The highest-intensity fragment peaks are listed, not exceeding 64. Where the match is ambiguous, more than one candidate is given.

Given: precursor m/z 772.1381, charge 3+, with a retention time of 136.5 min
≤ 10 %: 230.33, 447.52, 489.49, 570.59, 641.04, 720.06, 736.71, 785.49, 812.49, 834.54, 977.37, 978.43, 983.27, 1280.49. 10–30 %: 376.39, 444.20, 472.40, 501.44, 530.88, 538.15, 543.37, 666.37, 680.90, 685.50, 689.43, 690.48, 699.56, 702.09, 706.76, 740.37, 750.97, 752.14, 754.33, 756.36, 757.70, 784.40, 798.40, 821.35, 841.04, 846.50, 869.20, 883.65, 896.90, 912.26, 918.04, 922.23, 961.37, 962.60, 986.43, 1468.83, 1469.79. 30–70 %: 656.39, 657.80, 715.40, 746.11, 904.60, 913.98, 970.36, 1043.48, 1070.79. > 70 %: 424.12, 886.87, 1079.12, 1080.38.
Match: [TMT6plex]-LEALQQAQEIDK[TMT6plex]LK[TMT6plex] [0.99]
PTMs: a TMT 6/10/11-plex tag on the N-terminus, a TMT 6/10/11-plex tag on K12 and a TMT 6/10/11-plex tag on K14 | Precursor mass error: +2.1 ppm | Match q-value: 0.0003 | Protein: Ribosome quality control complex subunit NEMF (NEMF, O60524) | Measured neutral mass: 2313.392 Da | Stretches of unproven order: Q8-E9, I10-D11
Assignments: y1+ 376.39, y3++ 424.12, a2+ 444.20, b2+ or y2-NH3+ 472.40, y2+ 489.49, y5++ 538.15, b3+ 543.37, b4+ 656.39, y7++ 666.37, y8++ 702.09, b5+ 784.40, y3+ 846.50, y11++ 886.87, b12-H2O++ 904.60, b12++ 913.98, y12++ 922.23, b13++ 970.36, y13++ 986.43, b11+ 1468.83, b11+ 13C 1469.79

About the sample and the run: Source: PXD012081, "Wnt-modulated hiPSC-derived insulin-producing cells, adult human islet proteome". Species: Homo sapiens. The sample: run type: fraction series; material: hiPSC-derived pancreatic endocrine cells and adult pancreatic islets (mixed in TMT pool); extract: basic pH reversed-phase peptide fraction. Digestion: trypsin. Instrument: Orbitrap Fusion, CID. Low-resolution MS/MS; allow 0.5 m/z on fragment masses.